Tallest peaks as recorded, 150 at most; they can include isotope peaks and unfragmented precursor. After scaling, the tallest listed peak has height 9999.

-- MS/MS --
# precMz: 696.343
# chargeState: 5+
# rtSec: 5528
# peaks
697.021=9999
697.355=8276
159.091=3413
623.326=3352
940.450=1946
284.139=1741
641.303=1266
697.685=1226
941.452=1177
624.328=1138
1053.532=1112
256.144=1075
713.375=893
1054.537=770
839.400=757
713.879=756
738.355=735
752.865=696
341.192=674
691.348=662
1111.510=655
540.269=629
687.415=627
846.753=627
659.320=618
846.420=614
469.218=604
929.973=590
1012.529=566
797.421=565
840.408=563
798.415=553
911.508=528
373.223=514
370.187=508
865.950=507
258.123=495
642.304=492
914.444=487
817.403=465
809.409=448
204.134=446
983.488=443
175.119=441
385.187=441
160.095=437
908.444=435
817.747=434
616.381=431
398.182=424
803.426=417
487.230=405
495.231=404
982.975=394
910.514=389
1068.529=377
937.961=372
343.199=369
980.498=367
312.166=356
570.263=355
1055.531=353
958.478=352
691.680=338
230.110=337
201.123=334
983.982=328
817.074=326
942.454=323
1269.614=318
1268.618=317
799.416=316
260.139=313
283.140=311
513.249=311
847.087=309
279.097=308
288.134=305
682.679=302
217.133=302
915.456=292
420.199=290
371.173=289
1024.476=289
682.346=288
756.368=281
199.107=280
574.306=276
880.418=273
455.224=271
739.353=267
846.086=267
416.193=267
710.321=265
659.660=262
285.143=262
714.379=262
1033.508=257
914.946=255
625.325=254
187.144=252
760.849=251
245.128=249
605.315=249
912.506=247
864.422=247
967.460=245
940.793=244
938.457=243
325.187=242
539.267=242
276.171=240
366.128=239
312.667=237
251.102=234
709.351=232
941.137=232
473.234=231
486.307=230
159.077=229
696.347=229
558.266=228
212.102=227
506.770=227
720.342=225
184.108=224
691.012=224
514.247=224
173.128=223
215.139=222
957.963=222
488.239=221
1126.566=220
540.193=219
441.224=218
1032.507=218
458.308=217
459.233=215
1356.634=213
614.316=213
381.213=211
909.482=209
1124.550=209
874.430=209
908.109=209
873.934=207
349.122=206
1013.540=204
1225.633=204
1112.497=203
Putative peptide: AGTWTATPWSGAGLAVHTGEDPFNITTDPNAHGK
Confidence in the match: 0.45
Other contenders: AGTWTATPWSGAGIAVHTGEDPFNITTDPNAHGK, probability 0.45
Precursor neutral mass: 3476.679 Da
Fragment assignments, assuming the first:
159.091 → imm W
160.095 → imm W iso1
204.134 → y2+
212.102 → b3-H2O+
230.110 → b3+
283.140 → internal PNA
312.166 → y6++
312.667 → y6++ iso1
341.192 → y3+
371.173 → internal PWS
385.187 → internal TPW
398.182 → b4-H2O+
416.193 → b4+
420.199 → y8++
570.263 → b6-H2O+
623.326 → y6+
624.328 → y6+ iso1
720.342 → y7-H2O+
738.355 → y7+
739.353 → y7+ iso1
839.400 → y8+
840.408 → y8+ iso1
940.450 → y9+
941.452 → y9+ iso1
942.454 → y9+ iso2
967.460 → b20-H2O++
1053.532 → y10+
1054.537 → y10+ iso1
1055.531 → y10+ iso2
1269.614 → b25++

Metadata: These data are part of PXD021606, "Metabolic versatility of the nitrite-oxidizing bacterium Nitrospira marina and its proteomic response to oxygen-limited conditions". The sample is from Nitrospira marina Nb-295. Sample conditions: strain: Nb-295; material: cells. Protein digestion was performed with trypsin. Instrument used: Q Exactive.